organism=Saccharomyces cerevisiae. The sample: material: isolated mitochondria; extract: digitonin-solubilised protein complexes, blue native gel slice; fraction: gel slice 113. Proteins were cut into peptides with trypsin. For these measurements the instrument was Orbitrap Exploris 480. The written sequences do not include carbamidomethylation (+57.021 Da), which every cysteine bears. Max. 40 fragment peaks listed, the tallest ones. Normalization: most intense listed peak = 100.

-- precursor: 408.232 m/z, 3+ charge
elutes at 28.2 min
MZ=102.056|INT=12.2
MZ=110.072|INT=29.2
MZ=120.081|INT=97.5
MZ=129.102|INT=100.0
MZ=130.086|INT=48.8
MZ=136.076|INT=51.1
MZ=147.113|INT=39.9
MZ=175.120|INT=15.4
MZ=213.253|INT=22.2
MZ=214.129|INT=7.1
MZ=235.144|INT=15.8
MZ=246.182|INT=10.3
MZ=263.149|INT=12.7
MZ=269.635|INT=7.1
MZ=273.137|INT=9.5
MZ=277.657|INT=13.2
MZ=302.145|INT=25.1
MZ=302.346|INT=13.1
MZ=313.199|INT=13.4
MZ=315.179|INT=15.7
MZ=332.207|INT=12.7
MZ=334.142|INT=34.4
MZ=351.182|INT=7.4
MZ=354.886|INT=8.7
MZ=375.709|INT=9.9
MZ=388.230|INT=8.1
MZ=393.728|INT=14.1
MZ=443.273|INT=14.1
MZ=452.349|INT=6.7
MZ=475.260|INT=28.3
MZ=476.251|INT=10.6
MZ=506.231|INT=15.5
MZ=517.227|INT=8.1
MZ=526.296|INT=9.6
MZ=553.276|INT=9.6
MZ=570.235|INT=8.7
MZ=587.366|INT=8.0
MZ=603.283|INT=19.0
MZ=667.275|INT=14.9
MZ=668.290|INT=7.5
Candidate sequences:
1) RGTKEEIYVK 0.99
Modified residues: none; Elemental formula: C54H91N15O17; Bond coverage: 6 of 9; From protein: Signal peptidase complex subunit 2 (SPC2, Q04969); Location: 104-113; Taxon: Saccharomyces cerevisiae; Neutral mass: 1221.674 Da
Identified fragments: Imm-E at 102.056 | y1-H2O at 129.102 | y1-NH3 at 130.086 | Imm-Y at 136.076 | y1 at 147.113 | b2 at 214.129 | y2 at 246.182 | b5-H2O++ at 277.657 | b3 at 315.179 | b6++ at 351.182 | b4 at 443.273